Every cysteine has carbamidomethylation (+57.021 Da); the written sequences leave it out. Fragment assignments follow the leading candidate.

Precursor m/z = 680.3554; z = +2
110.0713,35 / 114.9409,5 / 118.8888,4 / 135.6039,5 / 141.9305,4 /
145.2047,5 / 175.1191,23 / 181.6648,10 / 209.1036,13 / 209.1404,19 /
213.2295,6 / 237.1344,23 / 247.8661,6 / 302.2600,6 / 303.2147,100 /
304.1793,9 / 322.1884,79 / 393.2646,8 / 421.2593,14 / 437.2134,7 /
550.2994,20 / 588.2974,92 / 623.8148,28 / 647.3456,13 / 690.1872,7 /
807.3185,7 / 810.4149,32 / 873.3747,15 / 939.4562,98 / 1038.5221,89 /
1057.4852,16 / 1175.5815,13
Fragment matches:
* 175.12 = y1+ +R
* 303.21 = y2+ +K
* 647.35 = y5+ +QTD
* 810.41 = y6+ +Y
* 939.46 = y7+ +E
* 1038.52 = y8+ +V
* 1175.58 = y9+ +H
* 588.30 = y9++
* 623.81 = y10++ +A
* 322.19 = b3+ +IAH
* 421.26 = b4+ +V
* 550.30 = b5+ +E
* 1057.49 = b9+
* 304.18 = b3-H2O+
* 393.26 = a4+
* 209.10 = int(AH)
* 209.14 = int(HV-CO)
* 237.13 = int(HV)
* 437.21 = int(AHVE)
* 110.07 = H immonium
Proposed peptide: IAHVEYQTDKR [99%]
Molecular formula: C59H94N18O19
Calculated mass: 1358.6943 Da
Precursor mass error: +1.5 ppm
Source protein: Elongation factor Tu (tuf, P9WNN1)
Location: 67-77
Cleavage: one end was not made by the enzyme
Order taken from the database: Q7-D9

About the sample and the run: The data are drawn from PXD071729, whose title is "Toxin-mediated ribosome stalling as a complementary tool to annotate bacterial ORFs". The sample comes from Mycobacterium tuberculosis H37Rv. Proteolysis was carried out with trypsin. The experiment used Orbitrap Eclipse as its mass spectrometer.